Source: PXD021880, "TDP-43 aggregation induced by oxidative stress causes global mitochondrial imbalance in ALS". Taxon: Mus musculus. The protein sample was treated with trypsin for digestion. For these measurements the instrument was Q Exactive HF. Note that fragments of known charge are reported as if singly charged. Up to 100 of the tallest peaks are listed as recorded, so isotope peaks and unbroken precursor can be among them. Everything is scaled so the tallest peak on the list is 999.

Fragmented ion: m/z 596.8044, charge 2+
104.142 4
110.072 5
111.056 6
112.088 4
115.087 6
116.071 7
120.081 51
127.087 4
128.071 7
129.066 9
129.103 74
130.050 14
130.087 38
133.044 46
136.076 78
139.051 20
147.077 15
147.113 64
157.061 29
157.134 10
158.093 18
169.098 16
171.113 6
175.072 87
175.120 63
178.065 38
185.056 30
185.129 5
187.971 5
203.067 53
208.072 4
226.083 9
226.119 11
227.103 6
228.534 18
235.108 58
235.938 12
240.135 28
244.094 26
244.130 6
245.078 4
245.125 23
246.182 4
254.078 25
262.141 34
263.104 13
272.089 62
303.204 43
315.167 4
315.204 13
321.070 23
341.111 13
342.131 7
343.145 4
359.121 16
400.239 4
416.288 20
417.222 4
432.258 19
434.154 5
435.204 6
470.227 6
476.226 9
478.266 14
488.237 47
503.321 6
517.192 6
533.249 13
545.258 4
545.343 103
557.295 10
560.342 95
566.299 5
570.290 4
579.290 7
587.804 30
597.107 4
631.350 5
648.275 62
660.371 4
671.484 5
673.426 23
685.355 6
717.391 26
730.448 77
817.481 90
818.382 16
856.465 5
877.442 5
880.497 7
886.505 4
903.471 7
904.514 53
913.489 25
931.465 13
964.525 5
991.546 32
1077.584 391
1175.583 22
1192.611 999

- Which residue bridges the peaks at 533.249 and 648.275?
  The spacing comes out at 115.026. That corresponds to aspartate (D), residue mass 115.027.

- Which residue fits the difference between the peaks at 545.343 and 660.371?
  Observed 115.028, residue mass 115.027, matched to aspartate (D).

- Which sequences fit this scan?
  DFGRGDIGLSR
ID confidence: 0.99

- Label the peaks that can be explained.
  175.120 [y1], 432.258 [y4], 545.343 [y5], 660.371 [y6], 717.391 [y7], 1077.584 [y10], 263.104 [b2], 476.226 [b4], 533.249 [b5], 648.275 [b6], 818.382 [b8], 931.465 [b9], 158.093 [y1-NH3], 245.125 [y2-NH3], 856.465 [y8-NH3], 913.489 [y9-NH3], 235.108 [a2], 903.471 [a9], 587.804 [parent-H2O++], 1192.611 [parent], 112.088 [R-NH3 immonium], 120.081 [F immonium]